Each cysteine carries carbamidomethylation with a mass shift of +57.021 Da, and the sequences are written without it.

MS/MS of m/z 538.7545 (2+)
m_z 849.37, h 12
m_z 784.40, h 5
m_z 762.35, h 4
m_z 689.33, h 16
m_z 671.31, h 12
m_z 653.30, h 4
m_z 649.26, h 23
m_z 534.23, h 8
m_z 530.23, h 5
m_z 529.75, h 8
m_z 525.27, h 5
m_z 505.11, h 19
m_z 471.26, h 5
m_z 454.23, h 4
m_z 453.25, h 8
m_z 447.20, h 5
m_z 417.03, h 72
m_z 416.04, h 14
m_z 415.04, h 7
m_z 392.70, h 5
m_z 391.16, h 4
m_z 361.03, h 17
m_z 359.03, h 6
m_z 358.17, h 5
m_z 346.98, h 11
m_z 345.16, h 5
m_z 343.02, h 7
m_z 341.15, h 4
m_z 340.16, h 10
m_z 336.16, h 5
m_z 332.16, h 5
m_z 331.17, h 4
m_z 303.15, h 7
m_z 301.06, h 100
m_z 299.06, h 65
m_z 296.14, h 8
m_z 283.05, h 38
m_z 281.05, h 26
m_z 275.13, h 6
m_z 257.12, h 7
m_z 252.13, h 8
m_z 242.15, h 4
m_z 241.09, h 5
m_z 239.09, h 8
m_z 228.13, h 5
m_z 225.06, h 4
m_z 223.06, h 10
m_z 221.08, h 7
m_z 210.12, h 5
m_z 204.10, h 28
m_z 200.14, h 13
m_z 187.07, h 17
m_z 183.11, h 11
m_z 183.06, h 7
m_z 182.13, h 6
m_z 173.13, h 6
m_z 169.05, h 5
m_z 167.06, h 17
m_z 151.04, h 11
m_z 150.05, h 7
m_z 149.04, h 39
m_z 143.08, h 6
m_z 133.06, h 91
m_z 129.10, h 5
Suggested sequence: GVASLCQLDN
Certainty: fairly confident
Calculated monoisotopic mass: 1075.4968 Da; Mass error: -2.2 ppm; Explained intensity: 18%; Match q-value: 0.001; Order not fixed by the main ion series: G1-A3, C6-D9
Fragment matches: y(1)+ = 133.06 | y(5)+ = 649.26 | a(3)+ = 200.14 | y(7)+ = 849.37 | precursor-H2O++ = 529.75 | b(3)+ = 228.13 | b(3)-H2O+ = 210.12 | a(2)+ = 129.10 | y(6)+ = 762.35

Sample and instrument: Experimental condition: organism: Mycobacterium smegmatis; material: cell lysate immunoprecipitate; treatment: anti-FLAG pull-down; time: 12 h growth. Cleavage enzyme: trypsin. Instrument and fragmentation method: orbitrap, HCD.